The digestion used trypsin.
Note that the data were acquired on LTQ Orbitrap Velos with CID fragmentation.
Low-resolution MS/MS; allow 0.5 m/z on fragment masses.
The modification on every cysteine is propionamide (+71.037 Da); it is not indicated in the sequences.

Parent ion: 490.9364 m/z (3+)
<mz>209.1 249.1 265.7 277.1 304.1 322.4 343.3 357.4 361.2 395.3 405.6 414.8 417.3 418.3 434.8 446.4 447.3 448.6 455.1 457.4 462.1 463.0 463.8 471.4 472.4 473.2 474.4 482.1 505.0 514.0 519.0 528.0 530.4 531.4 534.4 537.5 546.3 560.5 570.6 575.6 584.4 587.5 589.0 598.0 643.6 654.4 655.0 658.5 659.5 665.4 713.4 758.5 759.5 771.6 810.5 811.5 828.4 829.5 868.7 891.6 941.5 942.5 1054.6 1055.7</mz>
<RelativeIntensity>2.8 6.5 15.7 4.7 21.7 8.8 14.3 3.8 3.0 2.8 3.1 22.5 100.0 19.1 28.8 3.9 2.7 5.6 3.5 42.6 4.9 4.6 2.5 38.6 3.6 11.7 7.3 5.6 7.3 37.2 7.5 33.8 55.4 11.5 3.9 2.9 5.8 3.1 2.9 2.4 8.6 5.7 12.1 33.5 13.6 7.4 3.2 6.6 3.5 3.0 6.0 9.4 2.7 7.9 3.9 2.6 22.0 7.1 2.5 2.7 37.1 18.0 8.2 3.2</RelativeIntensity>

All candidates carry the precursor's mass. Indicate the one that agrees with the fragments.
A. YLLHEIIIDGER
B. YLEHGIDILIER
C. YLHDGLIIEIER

It is B, YLEHGIDILIER. b and y ions with a match: 8 for A, 20 for B and 14 for C.

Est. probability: 99%
Annotation: y_2 +ER (304.1) | y_3 +I (417.3) | y_4 +L (530.4) | y_4^2 (265.7) | y_5 +I (643.6) | y_5^2 (322.4) | y_6 +D (758.5) | y_10^2 (598.0) | y_11^2 +L (654.4) | b_2 +YL (277.1) | b_6 (713.4) | b_6^2 (357.4) | b_7 +D (828.4) | b_7^2 (414.8) | b_8 +I (941.5) | b_8^2 (471.4) | b_9 +L (1054.6) | b_9^2 (528.0) | b_10^2 +I (584.4) | y_10-H2O^2 (589.0) | a_2 (249.1) | y_3 M+1 (418.3) | y_4 M+1 (531.4) | y_6 M+1 (759.5) | b_7 M+1 (829.5) | b_8 M+1 (942.5) | b_9 M+1 (1055.7)